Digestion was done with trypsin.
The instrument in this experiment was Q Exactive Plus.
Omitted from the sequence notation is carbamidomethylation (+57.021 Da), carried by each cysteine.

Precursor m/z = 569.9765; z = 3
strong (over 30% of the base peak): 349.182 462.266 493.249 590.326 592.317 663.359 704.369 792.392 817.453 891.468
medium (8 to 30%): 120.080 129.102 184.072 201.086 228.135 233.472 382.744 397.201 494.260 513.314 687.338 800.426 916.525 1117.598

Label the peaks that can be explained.
| m/z | ion |
|---|---|
| 349.182 | y3 |
| 462.266 | y4 |
| 590.326 | y5 |
| 704.369 | y6 |
| 817.453 | y7 |
| 916.525 | y8 |
| 493.249 | b4 |
| 592.317 | b5 |
| 663.359 | b6 |
| 792.392 | b7 |
| 891.468 | b8 |
| 687.338 | y6-NH3 |
| 800.426 | y7-NH3 |
| 494.260 | b9-NH3++ |
| 201.086 | internal-AE |
| 228.135 | internal-NL |

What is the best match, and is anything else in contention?
- HQNLVAEVLNQLSSR (prob. 99%)